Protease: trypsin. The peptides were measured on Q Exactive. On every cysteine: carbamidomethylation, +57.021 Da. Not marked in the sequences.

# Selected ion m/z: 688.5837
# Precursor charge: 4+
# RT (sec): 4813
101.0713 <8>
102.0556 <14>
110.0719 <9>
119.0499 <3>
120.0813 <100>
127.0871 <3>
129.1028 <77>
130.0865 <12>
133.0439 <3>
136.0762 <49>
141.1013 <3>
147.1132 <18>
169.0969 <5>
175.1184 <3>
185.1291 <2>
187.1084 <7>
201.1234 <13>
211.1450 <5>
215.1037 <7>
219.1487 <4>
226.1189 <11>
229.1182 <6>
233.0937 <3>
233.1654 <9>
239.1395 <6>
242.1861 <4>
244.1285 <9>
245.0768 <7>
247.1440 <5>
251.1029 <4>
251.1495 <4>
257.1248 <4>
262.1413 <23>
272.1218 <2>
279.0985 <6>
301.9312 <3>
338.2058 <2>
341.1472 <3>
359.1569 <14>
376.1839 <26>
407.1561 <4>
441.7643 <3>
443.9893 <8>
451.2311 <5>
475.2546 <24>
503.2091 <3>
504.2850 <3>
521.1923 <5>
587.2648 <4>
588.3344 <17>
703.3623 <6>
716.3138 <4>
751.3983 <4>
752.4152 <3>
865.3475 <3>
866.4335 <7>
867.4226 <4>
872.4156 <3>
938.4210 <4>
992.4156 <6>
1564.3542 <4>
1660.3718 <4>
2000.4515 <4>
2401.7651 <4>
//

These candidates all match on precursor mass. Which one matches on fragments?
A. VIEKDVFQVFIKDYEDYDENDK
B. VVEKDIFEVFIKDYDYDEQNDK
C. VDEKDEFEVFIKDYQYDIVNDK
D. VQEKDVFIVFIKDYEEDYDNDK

C, which is VDEKDEFEVFIKDYQYDIVNDK.

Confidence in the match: high
Annotation: immonium Q at 101.0713; immonium E at 102.0556; immonium F at 120.0813; y1-H2O at 129.1028; y1-NH3 at 130.0865; immonium Y at 136.0762; y1 at 147.1132; a2 at 187.1084; internal EV-CO at 201.1234; b2 at 215.1037; internal VF-CO at 219.1487; internal EV at 229.1182; internal IK at 242.1861; y2-H2O at 244.1285; internal DE at 245.0768; internal VF at 247.1440; internal DY-CO at 251.1029; y2 at 262.1413; internal DY at 279.0985; y3-NH3 at 359.1569; y3 at 376.1839; internal DYQ at 407.1561; y4 at 475.2546; internal FIKD at 504.2850; internal DEFE at 521.1923; b5 at 587.2648; y5 at 588.3344; y6 at 703.3623; b6 at 716.3138; y7 at 866.4335; b8 at 992.4156